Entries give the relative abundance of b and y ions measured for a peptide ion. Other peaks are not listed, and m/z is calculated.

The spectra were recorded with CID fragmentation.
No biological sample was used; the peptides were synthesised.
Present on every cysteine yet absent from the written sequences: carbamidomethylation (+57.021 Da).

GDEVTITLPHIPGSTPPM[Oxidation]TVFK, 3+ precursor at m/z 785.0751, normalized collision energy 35
302.098|3 "b3"
401.167|5 "b4"
418.223|3 "y7^2"
502.214|5 "b5"
589.300|10 "y11^2"
615.298|12 "b6"
645.842|1 "y12^2"
709.370|1 "b14^2"
714.371|2 "y13^2"
716.346|8 "b7"
738.385|1 "y6"
759.894|6 "b15^2"
762.898|34 "y14^2"
819.440|21 "y15^2"
829.430|9 "b8"
835.438|14 "y7"
869.963|100 "y16^2"
926.483|38 "b9"
936.486|2 "y8"
977.029|73 "y18^2"
1026.564|11 "y19^2"
1030.522|2 "b20^2"
1080.539|1 "y10"
1176.626|5 "b11"
1177.592|11 "y11"
1518.780|1 "b15"

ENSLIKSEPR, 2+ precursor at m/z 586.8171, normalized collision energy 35
175.119|5 "y1"
244.093|5 "b2"
272.172|100 "y2"
331.125|5 "b3"
343.198|4 "b6^2"
365.216|2 "y6^2"
386.714|1 "b7^2"
401.214|4 "y3"
421.758|3 "y7^2"
444.209|7 "b4"
451.235|1 "b8^2"
465.274|15 "y8^2"
488.246|29 "y4"
499.761|2 "b9^2"
522.296|41 "y9^2"
557.293|11 "b5"
616.341|38 "y5"
685.388|3 "b6"
729.425|31 "y6"
772.420|6 "b7"
842.509|7 "y7"
901.463|76 "b8"
929.541|8 "y8"
998.515|2 "b9"
1043.584|11 "y9"

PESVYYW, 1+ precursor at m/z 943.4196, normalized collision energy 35
314.135|8 "b3"
368.160|5 "y2"
413.203|12 "b4"
531.224|10 "y3"
576.266|40 "b5"
630.292|2 "y4"
717.324|3 "y5"
739.330|100 "b6"

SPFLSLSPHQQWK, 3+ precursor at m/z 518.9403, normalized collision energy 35
185.092|6 "b2"
332.160|14 "b3"
333.192|4 "y2"
363.688|6 "y5^2"
412.214|10 "y6^2"
445.245|12 "b4"
455.730|13 "y7^2"
461.251|2 "y3"
483.756|9 "b9^2"
512.272|9 "y8^2"
532.277|1 "b5"
547.785|2 "b10^2"
555.788|91 "y9^2"
589.309|4 "y4"
612.330|63 "y10^2"
645.361|3 "b6"
685.864|100 "y11^2"
704.854|2 "b12^2"
726.368|2 "y5"
734.391|2 "y12^2"
823.421|7 "y6"
910.453|4 "y7"

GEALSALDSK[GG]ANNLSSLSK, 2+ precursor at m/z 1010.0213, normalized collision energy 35
371.193|7 "b4"
458.225|7 "b5"
529.262|12 "b6"
543.775|1 "b10^2"
579.293|3 "b11^2"
631.839|3 "y11^2"
634.377|2 "y6"
636.315|2 "b12^2"
642.346|13 "b7"
689.352|3 "y12^2"
693.336|1 "b13^2"
745.894|9 "y13^2"
748.420|3 "y7"
749.878|1 "b14^2"
757.373|15 "b8"
781.413|11 "y14^2"
793.394|1 "b15^2"
824.929|23 "y15^2"
836.910|2 "b16^2"
844.405|11 "b9"
862.463|3 "y8"
881.471|22 "y16^2"
893.453|2 "b17^2"
916.989|25 "y17^2"
936.969|4 "b18^2"
981.511|8 "y18^2"
1086.543|4 "b10"
1157.580|4 "b11"
1175.638|40 "y10"
1262.670|91 "y11"
1271.623|2 "b12"
1377.697|100 "y12"
1490.781|47 "y13"
1561.818|20 "y14"
1648.850|23 "y15"
1872.930|5 "b18"

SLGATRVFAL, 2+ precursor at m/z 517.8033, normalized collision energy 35
201.123|19 "b2"
203.139|19 "y2"
258.145|7 "b3"
329.182|9 "b4"
350.207|12 "y3"
416.737|7 "b8^2"
417.745|8 "y8^2"
430.230|3 "b5"
449.276|8 "y4"
452.256|67 "b9^2"
474.287|3 "y9^2"
586.331|13 "b6"
605.377|8 "y5"
685.399|30 "b7"
706.425|26 "y6"
777.462|6 "y7"
832.468|53 "b8"
834.483|100 "y8"
903.505|28 "b9"

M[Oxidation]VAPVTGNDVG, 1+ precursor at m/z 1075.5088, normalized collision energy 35
514.269|8 "b5"
562.247|12 "y6"
615.317|5 "b6"
672.339|2 "b7"
758.368|100 "y8"
786.381|7 "b8"
829.405|37 "y9"
901.408|16 "b9"
1000.477|66 "b10"

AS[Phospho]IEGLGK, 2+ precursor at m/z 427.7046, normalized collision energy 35
147.113|21 "y1"
204.134|84 "y2"
239.043|28 "b2"
252.145|1 "y5^2"
308.687|15 "y6^2"
317.218|23 "y3"
352.127|7 "b3"
374.240|95 "y4"
392.186|14 "y7^2"
481.169|34 "b4"
503.282|100 "y5"
538.191|5 "b5"
616.366|93 "y6"
651.275|10 "b6"
708.296|7 "b7"
783.365|10 "y7"

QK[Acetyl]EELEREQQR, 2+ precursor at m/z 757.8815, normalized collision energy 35
299.171|17 "b2"
303.178|5 "y2"
335.674|2 "b5^2"
358.694|47 "y5^2"
423.215|5 "y6^2"
428.214|19 "b3"
431.236|65 "y3"
478.246|1 "b7^2"
479.757|33 "y7^2"
542.767|29 "b8^2"
544.278|68 "y8^2"
557.257|12 "b4"
560.279|56 "y4"
606.796|6 "b9^2"
608.799|25 "y9^2"
670.341|27 "b5"
693.852|44 "y10^2"
716.380|100 "y5"
799.383|15 "b6"
845.422|4 "y6"
955.484|14 "b7"
958.506|36 "y7"
1084.527|46 "b8"
1087.549|15 "y8"
1212.585|9 "b9"
1216.592|6 "y9"
1340.644|46 "b10"

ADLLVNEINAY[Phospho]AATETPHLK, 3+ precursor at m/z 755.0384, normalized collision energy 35
260.197|1 "y2"
300.155|9 "b3"
397.256|4 "y3"
413.239|11 "b4"
484.264|4 "y9^2"
494.309|9 "y4"
512.308|14 "b5"
595.356|11 "y5"
605.779|2 "y10^2"
626.351|5 "b6"
641.297|4 "y11^2"
698.319|14 "y12^2"
724.399|8 "y6"
819.382|15 "y14^2"
825.446|8 "y7"
868.477|7 "b8"
876.404|97 "y15^2"
896.484|4 "y8"
925.938|100 "y16^2"
967.521|6 "y9"
982.520|36 "b9"
1002.459|4 "b18^2"
1039.022|3 "y18^2"
1053.557|2 "b10"
1059.001|2 "b19^2"
1096.535|2 "y19^2"
1210.550|2 "y10"

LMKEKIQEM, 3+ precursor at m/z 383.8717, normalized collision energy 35
150.058|20 "y1"
245.132|7 "b2"
279.101|3 "y2"
315.686|1 "b5^2"
324.673|4 "y5^2"
372.228|17 "b6^2"
436.257|11 "b7^2"
453.242|11 "y7^2"
500.778|100 "b8^2"
518.762|33 "y8^2"
520.244|3 "y4"

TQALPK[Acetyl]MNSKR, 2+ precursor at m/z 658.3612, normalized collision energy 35
230.114|12 "b2"
301.151|30 "b3"
303.214|1 "y2"
318.168|1 "y5^2"
341.200|2 "b6^2"
390.246|2 "y3"
414.235|9 "b4"
451.747|11 "y7^2"
504.289|3 "y4"
508.289|8 "y8^2"
511.287|2 "b5"
543.808|14 "y9^2"
571.305|1 "b10^2"
607.837|2 "y10^2"
635.329|7 "y5"
805.435|3 "y6"
812.433|1 "b7"
902.488|100 "y7"
1015.572|11 "y8"
1086.609|15 "y9"
1141.603|2 "b10"

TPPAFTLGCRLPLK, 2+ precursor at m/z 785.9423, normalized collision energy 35
296.160|2 "b3"
357.250|22 "y3"
367.198|5 "b4"
470.334|9 "y4"
514.266|9 "b5"
529.313|1 "y9^2"
551.279|2 "b10^2"
602.847|3 "y10^2"
607.821|7 "b11^2"
615.314|4 "b6"
626.435|8 "y5"
638.366|3 "y11^2"
656.348|11 "b12^2"
686.892|83 "y12^2"
712.890|26 "b13^2"
728.398|14 "b7"
735.419|100 "y13^2"
843.487|48 "y7"
945.450|2 "b9"
956.571|22 "y8"
1057.619|34 "y9"
1101.551|11 "b10"
1204.687|17 "y10"
1214.635|40 "b11"
1275.724|10 "y11"
1372.777|46 "y12"
1424.772|8 "b13"

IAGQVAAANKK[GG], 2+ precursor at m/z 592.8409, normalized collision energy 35
185.128|4 "b2"
242.150|2 "b3"
261.156|11 "y1"
358.706|2 "y6^2"
370.208|14 "b4"
389.251|9 "y2"
408.240|1 "y7^2"
469.277|43 "b5"
472.270|3 "y8^2"
500.780|33 "y9^2"
503.294|29 "y3"
536.299|39 "y10^2"
540.314|19 "b6"
574.331|48 "y4"
611.351|10 "b7"
645.368|55 "y5"
682.388|11 "b8"
716.405|100 "y6"
796.431|4 "b9"
815.473|38 "y7"
924.526|11 "b10"
943.532|2 "y8"
1000.553|6 "y9"